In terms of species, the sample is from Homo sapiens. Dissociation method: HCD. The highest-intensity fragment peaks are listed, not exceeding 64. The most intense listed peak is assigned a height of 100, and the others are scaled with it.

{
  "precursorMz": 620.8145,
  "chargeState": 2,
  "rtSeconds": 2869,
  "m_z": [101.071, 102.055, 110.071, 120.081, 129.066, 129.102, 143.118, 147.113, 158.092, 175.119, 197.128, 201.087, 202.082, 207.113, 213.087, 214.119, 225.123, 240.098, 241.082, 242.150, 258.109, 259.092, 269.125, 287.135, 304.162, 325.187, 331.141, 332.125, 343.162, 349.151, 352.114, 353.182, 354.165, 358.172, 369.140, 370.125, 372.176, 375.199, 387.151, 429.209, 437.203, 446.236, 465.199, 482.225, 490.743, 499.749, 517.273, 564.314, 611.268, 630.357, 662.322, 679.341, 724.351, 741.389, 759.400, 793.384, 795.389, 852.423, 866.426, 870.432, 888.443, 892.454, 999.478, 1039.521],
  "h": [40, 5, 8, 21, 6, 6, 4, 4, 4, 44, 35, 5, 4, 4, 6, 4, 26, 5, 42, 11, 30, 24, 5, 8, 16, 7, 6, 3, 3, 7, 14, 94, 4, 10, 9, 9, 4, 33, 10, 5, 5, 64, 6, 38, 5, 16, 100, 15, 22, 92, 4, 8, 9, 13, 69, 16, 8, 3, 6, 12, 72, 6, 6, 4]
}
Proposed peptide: (pyro)-QLQEELAAAER, 99%
Modifications: cyclisation to pyroglutamate on the N-terminus
Elemental formula: C52H85N15O20
Error: +4.0 ppm
Share of listed intensity explained: 86%
From protein: Myosin-9 (MYH9, P35579)
Protein positions: 1684-1694
Precursor neutral mass: 1239.614 Da
Peak annotations: 517.273 y5; 353.182 b3; 630.357 y6; 888.443 y8; 759.400 y7; 446.236 y4; 175.119 y1; 241.082 int(EE-H2O); 101.071 Imm-Q; 482.225 b4; 197.128 a2; 375.199 y3; 258.109 int(QE); 225.123 b2; 259.092 int(EE); 611.268 b5; 499.749 y9-H2O^2; 304.162 y2; 741.389 y7-H2O; 870.432 y8-H2O; 242.150 int(LQ); 387.151 int(QEE); 358.172 y3-NH3; 724.351 b6; 369.140 int(QEE-H2O); 795.389 b7; 287.135 y2-NH3; 325.187 a3; 999.478 y9-NH3; 465.199 b4-NH3; 866.426 b8; 240.098 int(QE-H2O); 102.055 Imm-E; 201.087 int(AE); 429.209 y4-NH3; 207.113 b2-H2O; 372.176 int(EEL); 214.119 int(AAA); 158.092 y1-NH3; 354.165 int(EEL-H2O); 343.162 int(AAAE)